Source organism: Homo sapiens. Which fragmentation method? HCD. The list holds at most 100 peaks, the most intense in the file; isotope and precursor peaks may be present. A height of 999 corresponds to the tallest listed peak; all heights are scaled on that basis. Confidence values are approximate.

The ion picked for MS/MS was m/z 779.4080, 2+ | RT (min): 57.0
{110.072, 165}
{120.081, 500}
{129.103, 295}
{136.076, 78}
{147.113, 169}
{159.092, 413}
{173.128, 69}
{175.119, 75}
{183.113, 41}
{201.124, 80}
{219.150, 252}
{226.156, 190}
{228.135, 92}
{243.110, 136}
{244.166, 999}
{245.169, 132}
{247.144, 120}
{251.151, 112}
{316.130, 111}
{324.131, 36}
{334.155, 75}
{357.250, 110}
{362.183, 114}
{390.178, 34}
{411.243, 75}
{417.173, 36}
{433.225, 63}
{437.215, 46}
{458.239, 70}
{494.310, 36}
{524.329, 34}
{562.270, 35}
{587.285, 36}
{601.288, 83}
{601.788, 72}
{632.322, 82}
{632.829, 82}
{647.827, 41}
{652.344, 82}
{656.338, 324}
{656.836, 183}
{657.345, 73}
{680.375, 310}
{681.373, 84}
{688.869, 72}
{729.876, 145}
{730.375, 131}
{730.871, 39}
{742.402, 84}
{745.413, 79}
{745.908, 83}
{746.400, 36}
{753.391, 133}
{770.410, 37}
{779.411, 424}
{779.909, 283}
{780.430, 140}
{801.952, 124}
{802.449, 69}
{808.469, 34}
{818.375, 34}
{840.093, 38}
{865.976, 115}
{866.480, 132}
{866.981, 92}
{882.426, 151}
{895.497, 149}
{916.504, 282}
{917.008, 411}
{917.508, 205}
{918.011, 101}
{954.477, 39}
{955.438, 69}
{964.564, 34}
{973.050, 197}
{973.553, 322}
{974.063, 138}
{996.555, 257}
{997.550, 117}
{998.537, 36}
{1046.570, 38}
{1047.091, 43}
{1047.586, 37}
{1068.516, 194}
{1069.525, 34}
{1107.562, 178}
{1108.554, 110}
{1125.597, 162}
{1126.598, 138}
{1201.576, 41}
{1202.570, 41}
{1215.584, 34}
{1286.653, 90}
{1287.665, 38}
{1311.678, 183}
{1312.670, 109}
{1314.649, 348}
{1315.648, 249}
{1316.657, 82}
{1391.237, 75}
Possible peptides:
  VFWETSKGEHLPK: 0.99
Calculated monoisotopic mass: 1556.7987 Da | Explained intensity: 60% | Bonds covered: 11 of 12 | Species: Homo sapiens | Measured neutral mass: 1556.801 Da | Residues whose order the peaks leave open: G8-E9
Annotation: 110.07 is immonium H | 120.08 is immonium F | 129.10 is y1-H2O | 147.11 is y1 | 159.09 is immonium W | 219.15 is a2 | 226.16 is y2-H2O | 244.17 is y2 | 245.17 is y2 13C | 247.14 is b2 | 251.15 is int. HL | 316.13 is int. WE | 324.13 is int. GEH | 334.16 is int. FW | 357.25 is y3 | 433.23 is b3 | 437.22 is int. GEHL | 494.31 is y4 | 562.27 is b4 | 601.29 is b10++ | 601.79 is b10++ 13C | 647.83 is y11-NH3++ | 656.34 is y11++ | 656.84 is y11++ 13C | 680.38 is y6 | 681.37 is y6 13C | 729.88 is y12++ | 730.38 is y12++ 13C | 730.87 is y12++ 13C2 | 770.41 is precursor-H2O++ | 779.41 is precursor++ | 779.91 is precursor++ 13C | 808.47 is y7 | 895.50 is y8 | 996.56 is y9 | 997.55 is y9 13C | 1125.60 is y10 | 1126.60 is y10 13C | 1201.58 is b10 | 1202.57 is b10 13C | 1286.65 is a11 | 1287.67 is a11 13C | 1311.68 is y11 | 1314.65 is b11 | 1315.65 is b11 13C | 1316.66 is b11 13C2